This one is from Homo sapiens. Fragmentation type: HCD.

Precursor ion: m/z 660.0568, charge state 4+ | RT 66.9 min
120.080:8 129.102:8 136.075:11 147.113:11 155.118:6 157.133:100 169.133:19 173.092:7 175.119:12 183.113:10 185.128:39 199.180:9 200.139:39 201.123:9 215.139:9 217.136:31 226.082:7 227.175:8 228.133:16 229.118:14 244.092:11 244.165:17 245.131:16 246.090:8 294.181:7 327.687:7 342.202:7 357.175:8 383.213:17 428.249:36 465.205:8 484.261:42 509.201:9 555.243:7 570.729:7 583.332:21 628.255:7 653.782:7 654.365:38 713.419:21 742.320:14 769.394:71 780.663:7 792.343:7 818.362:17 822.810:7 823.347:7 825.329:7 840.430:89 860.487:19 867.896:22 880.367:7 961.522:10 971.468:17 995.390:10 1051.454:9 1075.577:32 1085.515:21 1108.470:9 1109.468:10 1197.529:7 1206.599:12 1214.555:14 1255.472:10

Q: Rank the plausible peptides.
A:
1) ALIDPTHEGTAEGMENMADAVTHAR, 99%

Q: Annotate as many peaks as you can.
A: a(2) = 157.13, y(8) = 840.43, y(7) = 769.39, y(4) = 484.26, b(2) = 185.13, y(6) = 654.37, y(10) = 1085.52, y(5) = 583.33, y(9) = 971.47, y(3) = 383.21, y(23)^3 = 818.36, y(11) = 1214.56, int ID = 229.12, y(21)^3 = 742.32, y(1) = 175.12, int EN = 244.09, int VT-H2O = 183.11, int VT = 201.12, int LI-CO = 199.18, int NM = 246.09, int LI = 227.18, int ADAV = 357.18, int PTHE = 465.21, y(22)^3 = 780.66, y(6)^2 = 327.69, int LID = 342.20, int TA = 173.09, int EN-H2O = 226.08, y(11)-NH3 = 1197.53

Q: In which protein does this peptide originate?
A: Golgi-specific brefeldin A-resistance guanine nucleotide exchange factor 1 (GBF1, Q92538), residues 96 to 120.

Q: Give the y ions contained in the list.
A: y1, y3, y4, y5, y6, y7, y8, y9, y10, y11, y21, y22 and y23.

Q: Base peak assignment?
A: m/z 157.133 represents a(2), namely the first 2 residues (AL), charge 1+, minus CO.